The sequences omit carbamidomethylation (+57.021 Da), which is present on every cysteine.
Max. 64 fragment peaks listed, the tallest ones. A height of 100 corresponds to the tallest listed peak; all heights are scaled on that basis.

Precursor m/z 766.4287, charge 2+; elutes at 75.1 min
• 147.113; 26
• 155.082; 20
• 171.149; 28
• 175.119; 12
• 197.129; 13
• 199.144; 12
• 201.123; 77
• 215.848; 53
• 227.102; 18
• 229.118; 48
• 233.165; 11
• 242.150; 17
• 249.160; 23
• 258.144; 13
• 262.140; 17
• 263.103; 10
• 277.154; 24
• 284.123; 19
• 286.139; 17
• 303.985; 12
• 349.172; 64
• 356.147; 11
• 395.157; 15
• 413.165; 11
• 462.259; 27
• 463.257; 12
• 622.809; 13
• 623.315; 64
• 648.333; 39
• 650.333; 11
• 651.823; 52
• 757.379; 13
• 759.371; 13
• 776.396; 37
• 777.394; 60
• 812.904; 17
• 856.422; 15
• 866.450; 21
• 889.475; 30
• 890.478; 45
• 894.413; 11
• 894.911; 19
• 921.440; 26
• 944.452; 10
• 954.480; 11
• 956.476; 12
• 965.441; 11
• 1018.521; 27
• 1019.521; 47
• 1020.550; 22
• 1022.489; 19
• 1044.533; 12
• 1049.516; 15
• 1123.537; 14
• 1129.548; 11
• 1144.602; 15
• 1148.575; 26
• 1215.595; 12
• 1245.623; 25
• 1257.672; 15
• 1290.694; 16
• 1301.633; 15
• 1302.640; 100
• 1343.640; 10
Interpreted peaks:
- y1 +K, 147.113
- y10, 1290.694
- b2 +IQ, 242.150
- b9, 1144.602
- b10 +L, 1257.672
- y2-NH3, 258.144
Top candidate: IQEELDRFLLQK
Match confidence: 0.90
Modified residues: none
Chemical formula: C69H114N18O21
Order not shown by the fragments: I1-Q2, E3-L9
Probably co-isolated: VEGPEEIQWLSDK, charge 2, m/z 765.38; its peaks: b2 229.118, y2 262.140, b3 286.139, y3 349.172, y4 462.259, y5 648.333, y6 776.396, y7 889.475, y8 1018.521, y11 1301.633

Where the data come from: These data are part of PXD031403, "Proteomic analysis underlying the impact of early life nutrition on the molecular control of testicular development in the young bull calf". Sampled organism(s): Bos taurus. Sample details: material: testes parenchyma. Protease for the digest: trypsin. Instrument used: Q Exactive. Fragmentation used: HCD.